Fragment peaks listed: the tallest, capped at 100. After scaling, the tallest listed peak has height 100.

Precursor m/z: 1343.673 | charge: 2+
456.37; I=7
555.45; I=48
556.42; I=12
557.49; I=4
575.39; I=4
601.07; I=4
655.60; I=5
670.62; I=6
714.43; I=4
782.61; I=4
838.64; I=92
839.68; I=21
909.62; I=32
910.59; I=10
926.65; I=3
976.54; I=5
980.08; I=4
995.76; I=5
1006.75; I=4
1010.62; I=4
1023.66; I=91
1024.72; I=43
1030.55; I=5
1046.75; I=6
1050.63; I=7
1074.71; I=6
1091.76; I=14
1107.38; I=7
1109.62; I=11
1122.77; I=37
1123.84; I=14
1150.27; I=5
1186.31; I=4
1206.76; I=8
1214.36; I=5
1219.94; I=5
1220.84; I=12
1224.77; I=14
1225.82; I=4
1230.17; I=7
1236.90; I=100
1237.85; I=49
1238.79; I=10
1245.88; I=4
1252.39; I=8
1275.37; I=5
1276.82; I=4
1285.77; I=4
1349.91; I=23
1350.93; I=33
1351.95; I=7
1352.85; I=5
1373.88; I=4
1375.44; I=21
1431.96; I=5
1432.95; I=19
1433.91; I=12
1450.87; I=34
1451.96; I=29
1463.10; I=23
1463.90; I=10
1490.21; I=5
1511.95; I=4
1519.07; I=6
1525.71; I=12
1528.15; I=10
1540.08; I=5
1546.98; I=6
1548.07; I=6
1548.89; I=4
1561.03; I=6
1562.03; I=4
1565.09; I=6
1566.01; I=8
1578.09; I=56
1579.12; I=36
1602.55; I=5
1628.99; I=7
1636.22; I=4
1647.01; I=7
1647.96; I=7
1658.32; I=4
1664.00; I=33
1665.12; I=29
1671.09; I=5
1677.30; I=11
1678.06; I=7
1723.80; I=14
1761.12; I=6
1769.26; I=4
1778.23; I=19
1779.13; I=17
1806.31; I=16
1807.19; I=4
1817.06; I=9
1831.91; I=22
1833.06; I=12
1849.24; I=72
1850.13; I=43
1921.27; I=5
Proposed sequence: VFGTDVFDEVDLLNVNAPADVPSPR
Conf.: confident
Molecular formula: C120H184N30O40; Bonds covered: 15 of 24; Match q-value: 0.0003; Taxon: Haloferax volcanii; Measured neutral mass: 2685.331 Da; Order not shown by the fragments: V1-F2, G3-F7, P18-A19, P22-R25
Peak assignments: 456.37 (y4) | 555.45 (y5) | 556.42 (y5 isotope) | 670.62 (y6) | 838.64 (y8) | 839.68 (y8 isotope) | 909.62 (y9) | 910.59 (y9 isotope) | 1006.75 (y10-NH3) | 1010.62 (b9) | 1023.66 (y10) | 1024.72 (y10 isotope) | 1091.76 (b10-H2O) | 1109.62 (b10) | 1122.77 (y11) | 1123.84 (y11 isotope) | 1206.76 (b11-H2O) | 1220.84 (y23²⁺) | 1224.77 (b11) | 1225.82 (b11 isotope) | 1236.90 (y12) | 1237.85 (y12 isotope) | 1349.91 (y13) | 1432.95 (b13-H2O) | 1433.91 (b13-H2O isotope) | 1450.87 (b13) | 1451.96 (b13 isotope) | 1463.10 (y14) | 1546.98 (b14-H2O) | 1548.07 (b14-H2O isotope) | 1561.03 (y15-NH3) | 1562.03 (y15-NH3 isotope) | 1578.09 (y15) | 1579.12 (y15 isotope) | 1647.01 (b15-NH3) | 1647.96 (b15-NH3 isotope) | 1664.00 (b15) | 1665.12 (b15 isotope) | 1761.12 (b16-NH3) | 1778.23 (b16) | 1779.13 (b16 isotope) | 1806.31 (y17) | 1807.19 (y17 isotope) | 1849.24 (b17) | 1850.13 (b17 isotope) | 1921.27 (y18)

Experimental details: The sample comes from Haloferax volcanii. Recorded for this sample: material: cytoplasmic extract, nickel affinity eluate; extract: His6-tag co-affinity isolation, tryptic digest. The proteins underwent trypsin digestion. Instrument used: LTQ Orbitrap Velos. Fragmentation used: CID. Expect fragment mass errors of up to 0.5 m/z.